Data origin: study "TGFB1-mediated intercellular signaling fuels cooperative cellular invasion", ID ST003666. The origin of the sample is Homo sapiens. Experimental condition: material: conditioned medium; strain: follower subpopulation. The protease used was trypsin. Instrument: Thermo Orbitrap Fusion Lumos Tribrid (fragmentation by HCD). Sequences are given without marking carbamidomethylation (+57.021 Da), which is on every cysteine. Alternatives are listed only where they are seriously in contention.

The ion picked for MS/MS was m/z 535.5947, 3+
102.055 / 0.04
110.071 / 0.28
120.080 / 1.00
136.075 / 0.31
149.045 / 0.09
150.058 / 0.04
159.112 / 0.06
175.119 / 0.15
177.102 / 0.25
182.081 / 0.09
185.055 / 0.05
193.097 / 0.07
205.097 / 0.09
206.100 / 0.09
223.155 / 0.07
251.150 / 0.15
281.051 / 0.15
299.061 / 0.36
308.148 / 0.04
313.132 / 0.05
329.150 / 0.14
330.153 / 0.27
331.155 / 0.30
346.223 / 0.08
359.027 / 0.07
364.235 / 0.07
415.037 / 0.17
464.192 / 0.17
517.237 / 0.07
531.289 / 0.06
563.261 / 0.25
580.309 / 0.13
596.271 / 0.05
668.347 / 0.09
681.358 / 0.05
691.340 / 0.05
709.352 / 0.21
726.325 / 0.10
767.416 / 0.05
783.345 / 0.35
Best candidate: HLITDELGYVCER (confidence 99%)
Matched intensity: 40%
Bonds covered: 9 of 12
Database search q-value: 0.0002
From protein: SREBP regulating gene protein (SPRING1, Q9H741)
Protein's organism: Homo sapiens
Observed mass: 1603.762 Da
Stretches of unproven order: H1-L2, T4-D5, C11-E12
Labelled peaks:
102.055 / 0.04 [immonium E]
110.071 / 0.28 [immonium H]
120.080 / 1.00 [unknown]
136.075 / 0.31 [immonium Y]
149.045 / 0.09 [unknown]
150.058 / 0.04 [unknown]
159.112 / 0.06 [unknown]
175.119 / 0.15 [y1]
177.102 / 0.25 [unknown]
182.081 / 0.09 [unknown]
185.055 / 0.05 [unknown]
193.097 / 0.07 [unknown]
205.097 / 0.09 [unknown]
206.100 / 0.09 [unknown]
223.155 / 0.07 [a2]
251.150 / 0.15 [b2]
281.051 / 0.15 [unknown]
299.061 / 0.36 [unknown]
308.148 / 0.04 [unknown]
313.132 / 0.05 [unknown]
329.150 / 0.14 [unknown]
330.153 / 0.27 [unknown]
331.155 / 0.30 [unknown]
346.223 / 0.08 [b3-H2O]
359.027 / 0.07 [unknown]
364.235 / 0.07 [b3]
415.037 / 0.17 [unknown]
464.192 / 0.17 [y3]
517.237 / 0.07 [unknown]
531.289 / 0.06 [unknown]
563.261 / 0.25 [y4]
580.309 / 0.13 [b5]
596.271 / 0.05 [unknown]
668.347 / 0.09 [unknown]
681.358 / 0.05 [a6]
691.340 / 0.05 [b6-H2O]
709.352 / 0.21 [b6]
726.325 / 0.10 [y5]
767.416 / 0.05 [unknown]
783.345 / 0.35 [y6]